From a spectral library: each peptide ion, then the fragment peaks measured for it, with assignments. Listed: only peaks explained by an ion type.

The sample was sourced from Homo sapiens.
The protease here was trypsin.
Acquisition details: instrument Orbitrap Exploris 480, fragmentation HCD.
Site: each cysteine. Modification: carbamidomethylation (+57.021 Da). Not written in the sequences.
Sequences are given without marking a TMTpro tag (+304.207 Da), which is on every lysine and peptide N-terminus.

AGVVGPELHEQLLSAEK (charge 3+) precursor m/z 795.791
<110.071, 894> <Imm-H>
<155.081, 68> <int. GP>
<227.102, 120> <int. PE>
<251.150, 68> <int. LH>
<258.107, 49> <int. EQ>
<267.108, 119> <int. HE>
<284.123, 113> <int. GPE>
<305.214, 240> <whole tag>
<376.251, 134> <b1>
<377.156, 65> <int. HEQ-H2O>
<395.167, 72> <int. HEQ>
<433.272, 97> <b2>
<451.319, 478> <y1>
<504.345, 85> <a3>
<508.251, 110> <int. LHEQ>
<532.340, 419> <b3>
<580.361, 310> <y2>
<582.837, 491> <b9^2+>
<631.409, 510> <b4>
<647.359, 736> <b10^2+>
<651.398, 355> <y3>
<679.883, 94> <y9^2+>
<688.430, 457> <b5>
<702.382, 49> <b11-H2O^2+>
<711.388, 999> <b11^2+>
<738.430, 861> <y4>
<767.930, 393> <b12^2+>
<790.118, 84> <p-NH3^3+>
<824.474, 88> <b13^2+>
<851.514, 585> <y5>
<858.983, 100> <b14-H2O^2+>
<886.532, 75> <a7>
<914.525, 622> <b7>
<964.598, 292> <y6>
<999.612, 124> <a8>
<1027.609, 623> <b8>
<1075.633, 107> <y7-NH3>
<1092.656, 172> <y7>
<1164.671, 56> <b9>
<1221.700, 185> <y8>
<1358.763, 72> <y9>
Certainty: confident, 99%